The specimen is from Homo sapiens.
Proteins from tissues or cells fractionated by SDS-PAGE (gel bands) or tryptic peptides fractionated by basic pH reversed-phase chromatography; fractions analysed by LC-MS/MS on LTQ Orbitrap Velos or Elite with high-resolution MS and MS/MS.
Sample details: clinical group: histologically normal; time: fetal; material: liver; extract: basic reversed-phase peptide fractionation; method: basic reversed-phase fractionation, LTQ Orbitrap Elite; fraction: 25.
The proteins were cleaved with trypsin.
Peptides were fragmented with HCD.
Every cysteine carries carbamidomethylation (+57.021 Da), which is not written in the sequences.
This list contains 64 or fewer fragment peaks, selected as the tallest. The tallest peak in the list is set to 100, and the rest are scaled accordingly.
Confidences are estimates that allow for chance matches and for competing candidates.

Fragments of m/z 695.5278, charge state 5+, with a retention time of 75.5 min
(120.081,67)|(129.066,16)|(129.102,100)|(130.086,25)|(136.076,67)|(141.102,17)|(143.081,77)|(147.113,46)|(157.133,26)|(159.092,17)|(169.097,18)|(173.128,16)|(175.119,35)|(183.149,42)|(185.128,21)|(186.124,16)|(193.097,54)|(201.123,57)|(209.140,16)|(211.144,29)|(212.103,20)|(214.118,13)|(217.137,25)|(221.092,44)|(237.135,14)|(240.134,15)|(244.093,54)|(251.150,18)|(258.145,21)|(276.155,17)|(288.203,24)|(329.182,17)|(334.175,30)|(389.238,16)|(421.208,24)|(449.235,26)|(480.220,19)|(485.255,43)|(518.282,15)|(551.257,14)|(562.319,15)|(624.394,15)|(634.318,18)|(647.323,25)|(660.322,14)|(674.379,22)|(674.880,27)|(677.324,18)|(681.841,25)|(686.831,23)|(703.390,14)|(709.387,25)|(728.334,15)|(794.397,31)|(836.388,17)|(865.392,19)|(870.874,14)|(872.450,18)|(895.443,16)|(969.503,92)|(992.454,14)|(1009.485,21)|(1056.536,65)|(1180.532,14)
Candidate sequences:
1. AAAGDLGGDHLAFSCDVAKEHDVQNTFEELEK, very likely
Elemental formula: C148H225N41O54S | Share of listed intensity explained: 34% | Bond coverage: 11 of 31 | Protein match: 3-oxoacyl-[acyl-carrier-protein] reductase (CBR4, Q8N4T8) | Location: 41-72 | Measured neutral mass: 3472.603 Da
Identified fragments:
y1: 147.113
y2: 276.155
y3: 389.238
y4: 518.282
y5: 647.323
y6: 794.397
y7: 895.443
y8: 1009.485
y26^3: 992.454
b2: 143.081
b3: 214.118
y1-H2O: 129.102
y1-NH3: 130.086
y2-H2O: 258.145
a3: 186.124
internal AGD: 244.093
internal AKE: 329.182
internal HDVQ: 480.220
imm F: 120.081